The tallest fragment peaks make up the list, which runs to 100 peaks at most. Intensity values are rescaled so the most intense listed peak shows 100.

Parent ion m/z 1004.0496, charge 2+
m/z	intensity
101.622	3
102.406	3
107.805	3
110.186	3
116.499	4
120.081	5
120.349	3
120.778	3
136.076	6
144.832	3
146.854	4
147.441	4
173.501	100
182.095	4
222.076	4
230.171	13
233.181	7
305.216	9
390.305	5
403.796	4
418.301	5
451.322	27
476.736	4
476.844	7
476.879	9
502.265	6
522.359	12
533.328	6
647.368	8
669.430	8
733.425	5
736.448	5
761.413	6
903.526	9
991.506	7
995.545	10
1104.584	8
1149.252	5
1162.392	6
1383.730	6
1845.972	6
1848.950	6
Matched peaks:
451.32  y1
522.36  y2
995.55  prec-NH3^2
903.53  y5
305.22  cleaved tag
1104.58  b7
669.43  y3
647.37  b3
991.51  b6
533.33  b2
761.41  b4
120.08  immonium F
390.31  a1
418.30  b1
733.43  a4
Possible peptides:
1. [+304.2071]-LDNNTELSFFAK[+304.2071] [strong, 90%]
PTMs: a TMTpro tag on the N-terminus and a TMTpro tag on K12
Monoisotopic mass: 2006.0970 Da
Share of listed intensity explained: 36%
Backbone bonds with an ion: 9 of 11
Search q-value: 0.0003
Source protein: Isocitrate dehydrogenase [NADP] cytoplasmic (Idh1, O88844)
Location: 346-357
Species: Mus musculus
Stretches of unproven order: T5-E6, S8-F9

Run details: The origin of the sample is Mus musculus. Cleaved with trypsin. These are HCD spectra acquired on Orbitrap Fusion.